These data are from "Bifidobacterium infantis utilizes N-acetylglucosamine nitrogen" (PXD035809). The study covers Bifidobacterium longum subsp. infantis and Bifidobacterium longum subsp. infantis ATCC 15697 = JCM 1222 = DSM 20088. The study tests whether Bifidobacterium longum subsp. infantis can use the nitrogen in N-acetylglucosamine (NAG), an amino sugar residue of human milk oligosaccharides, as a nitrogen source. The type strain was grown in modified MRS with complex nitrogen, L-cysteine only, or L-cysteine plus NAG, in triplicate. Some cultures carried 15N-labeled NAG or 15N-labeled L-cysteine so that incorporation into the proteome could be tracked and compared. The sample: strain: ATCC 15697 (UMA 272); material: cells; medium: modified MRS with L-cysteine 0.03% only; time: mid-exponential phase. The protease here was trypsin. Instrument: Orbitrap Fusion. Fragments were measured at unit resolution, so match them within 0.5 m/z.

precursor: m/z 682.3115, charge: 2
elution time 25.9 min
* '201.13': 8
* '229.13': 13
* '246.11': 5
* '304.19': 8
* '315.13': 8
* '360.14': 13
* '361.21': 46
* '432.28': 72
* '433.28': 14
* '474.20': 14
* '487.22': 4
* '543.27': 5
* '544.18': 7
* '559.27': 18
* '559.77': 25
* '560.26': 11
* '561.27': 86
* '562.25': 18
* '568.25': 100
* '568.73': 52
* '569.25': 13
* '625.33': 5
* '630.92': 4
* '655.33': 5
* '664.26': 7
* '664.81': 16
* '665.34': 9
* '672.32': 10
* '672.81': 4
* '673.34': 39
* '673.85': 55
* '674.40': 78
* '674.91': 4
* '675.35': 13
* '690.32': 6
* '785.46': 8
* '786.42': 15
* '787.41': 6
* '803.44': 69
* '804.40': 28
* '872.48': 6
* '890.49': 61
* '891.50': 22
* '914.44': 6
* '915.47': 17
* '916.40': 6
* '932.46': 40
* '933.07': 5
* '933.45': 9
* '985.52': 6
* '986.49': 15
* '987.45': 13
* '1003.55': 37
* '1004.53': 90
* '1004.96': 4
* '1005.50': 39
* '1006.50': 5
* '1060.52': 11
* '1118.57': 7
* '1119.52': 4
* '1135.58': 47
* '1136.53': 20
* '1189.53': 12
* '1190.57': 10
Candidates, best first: {"DIMNSELEAGER": "70%", "DLMNSEIEAGER": "30%"}
The I/L forms fit the peaks equally well.
Measured neutral mass: 1362.608 Da
Identified fragments (first sequence): 304.19 [y2] | 361.21 [y3] | 432.28 [y4] | 674.40 [y6] | 803.44 [y7] | 890.49 [y8] | 1004.53 [y9] | 1135.58 [y10] | 568.25 [y10^2] | 229.13 [b2] | 360.14 [b3] | 474.20 [b4] | 690.32 [b6] | 932.46 [b8] | 1003.55 [b9] | 1060.52 [b10] | 1189.53 [b11] | 872.48 [y8-H2O] | 1118.57 [y10-NH3] | 559.27 [y10-H2O^2] | 544.18 [b5-NH3] | 672.32 [b6-H2O] | 914.44 [b8-H2O] | 915.47 [b8-NH3] | 985.52 [b9-H2O] | 201.13 [a2] | 561.27 [y5 or b5] | 786.42 [b7-NH3 or y7-NH3] | 986.49 [b9-NH3 or y9-H2O] | 673.34 [parent-H2O^2] | 433.28 [y4 isotope] | 804.40 [y7 isotope] | 891.50 [y8 isotope] | 916.40 [b8-NH3 isotope] | 1119.52 [y10-NH3 isotope] | 1136.53 [y10 isotope] | 1190.57 [b11 isotope]